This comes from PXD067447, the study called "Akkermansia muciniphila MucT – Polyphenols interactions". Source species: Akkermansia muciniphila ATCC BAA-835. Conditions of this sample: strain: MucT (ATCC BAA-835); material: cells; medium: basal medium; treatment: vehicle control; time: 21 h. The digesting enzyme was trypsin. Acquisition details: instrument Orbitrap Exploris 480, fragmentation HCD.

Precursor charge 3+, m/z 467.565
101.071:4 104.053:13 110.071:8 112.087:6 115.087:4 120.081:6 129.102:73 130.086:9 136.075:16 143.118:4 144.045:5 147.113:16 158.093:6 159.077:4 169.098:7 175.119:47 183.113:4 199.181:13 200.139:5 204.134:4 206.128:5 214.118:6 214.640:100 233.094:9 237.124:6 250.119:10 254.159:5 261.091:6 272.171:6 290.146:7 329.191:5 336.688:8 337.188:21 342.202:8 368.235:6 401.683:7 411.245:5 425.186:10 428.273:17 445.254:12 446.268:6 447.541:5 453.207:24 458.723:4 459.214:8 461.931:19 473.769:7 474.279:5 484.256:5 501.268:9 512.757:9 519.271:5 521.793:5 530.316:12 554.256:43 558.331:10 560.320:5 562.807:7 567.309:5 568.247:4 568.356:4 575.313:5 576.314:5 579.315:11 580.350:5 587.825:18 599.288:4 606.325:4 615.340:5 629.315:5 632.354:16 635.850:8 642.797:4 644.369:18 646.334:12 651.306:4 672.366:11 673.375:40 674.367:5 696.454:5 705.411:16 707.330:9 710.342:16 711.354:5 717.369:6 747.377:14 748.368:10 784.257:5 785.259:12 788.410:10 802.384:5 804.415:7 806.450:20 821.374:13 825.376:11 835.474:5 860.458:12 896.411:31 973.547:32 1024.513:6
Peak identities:
y1: 175.119
y2: 290.146
y3: 453.207
y4: 554.256
y6: 710.342
y7: 825.376
y8: 896.411
y9: 1024.513
y9^2+: 512.757
y11^2+: 651.306
b2: 214.118
b5: 576.314
b7: 748.368
y1-NH3: 158.093
y11-NH3^2+: 642.797
immonium R-NH3: 112.087
immonium Y: 136.075
Assignment: VNYKADGVTYDR
Confidence: 0.99
Intensity explained: 22%; Bonds covered: 11 of 11; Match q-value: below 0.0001; From protein: Glycosyl hydrolase (Amuc_1120, B2UR61); Protein positions: 157-168; Organism: Akkermansia muciniphila; Precursor neutral mass: 1399.673 Da